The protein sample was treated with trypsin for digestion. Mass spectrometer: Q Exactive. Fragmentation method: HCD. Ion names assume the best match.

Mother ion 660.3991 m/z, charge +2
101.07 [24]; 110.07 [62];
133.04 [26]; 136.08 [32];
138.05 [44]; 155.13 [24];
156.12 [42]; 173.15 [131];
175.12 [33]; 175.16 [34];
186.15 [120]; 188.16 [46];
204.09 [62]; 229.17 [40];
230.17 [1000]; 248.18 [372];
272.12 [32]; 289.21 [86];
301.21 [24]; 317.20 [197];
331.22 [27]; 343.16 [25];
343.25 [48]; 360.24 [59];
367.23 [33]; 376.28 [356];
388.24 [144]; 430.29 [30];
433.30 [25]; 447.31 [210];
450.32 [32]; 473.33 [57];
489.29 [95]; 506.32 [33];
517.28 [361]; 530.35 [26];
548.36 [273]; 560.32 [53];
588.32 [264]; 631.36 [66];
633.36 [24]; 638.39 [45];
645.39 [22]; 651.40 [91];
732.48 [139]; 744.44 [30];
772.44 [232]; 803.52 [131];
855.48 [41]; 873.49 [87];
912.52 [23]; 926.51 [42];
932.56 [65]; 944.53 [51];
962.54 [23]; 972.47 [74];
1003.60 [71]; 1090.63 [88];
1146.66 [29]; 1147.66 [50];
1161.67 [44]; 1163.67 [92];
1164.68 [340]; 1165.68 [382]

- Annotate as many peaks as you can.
  376.28	y1
447.31	y2
548.36	y3
732.48	y5
803.52	y6
932.56	y7
1003.60	y8
317.20	b1
388.24	b2
517.28	b3
588.32	b4
772.44	b6
873.49	b7
944.53	b8
430.29	y2-NH3
530.35	y3-H2O
855.48	b7-H2O
926.51	b8-H2O
289.21	a1
360.24	a2
489.29	a3
560.32	a4
744.44	a6
651.40	prec-H2O 2+
272.12	internal AEA
343.16	internal AEAA
230.17	tag ion

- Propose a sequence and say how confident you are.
  [TMT6plex]-SAEAAITAK[TMT6plex] (0.99)